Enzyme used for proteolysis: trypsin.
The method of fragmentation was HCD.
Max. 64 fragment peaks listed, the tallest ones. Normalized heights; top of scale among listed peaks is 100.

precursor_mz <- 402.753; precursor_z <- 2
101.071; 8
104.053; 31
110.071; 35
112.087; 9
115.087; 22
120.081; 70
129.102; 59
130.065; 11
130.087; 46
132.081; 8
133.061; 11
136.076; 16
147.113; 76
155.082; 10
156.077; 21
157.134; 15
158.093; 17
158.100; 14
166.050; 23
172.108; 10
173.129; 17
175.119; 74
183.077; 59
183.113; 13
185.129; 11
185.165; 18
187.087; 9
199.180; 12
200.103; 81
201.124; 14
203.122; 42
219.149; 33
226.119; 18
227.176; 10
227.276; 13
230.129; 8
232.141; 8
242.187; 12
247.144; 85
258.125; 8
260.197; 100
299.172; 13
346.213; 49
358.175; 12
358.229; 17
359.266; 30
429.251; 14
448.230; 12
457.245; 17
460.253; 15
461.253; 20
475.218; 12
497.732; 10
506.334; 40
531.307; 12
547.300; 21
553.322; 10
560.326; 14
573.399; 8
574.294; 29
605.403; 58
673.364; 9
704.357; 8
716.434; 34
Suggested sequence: AQVFVLK (prob. 99%)
Bond coverage: 5 of 6
Specificity: one end was not made by the enzyme
Order taken from the database: A1-Q2
Peak labels: {"imm(Q)": 101.071, "imm(F)": 120.081, "y1-H2O": 129.102, "y1-NH3": 130.087, "y1": 147.113, "a2": 172.108, "b2-NH3": 183.077, "b2": 200.103, "y2-H2O": 242.187, "y2": 260.197, "b3": 299.172, "internal-VFV": 346.213, "y3": 359.266, "y4": 506.334, "y5": 605.403, "y6-NH3": 716.434}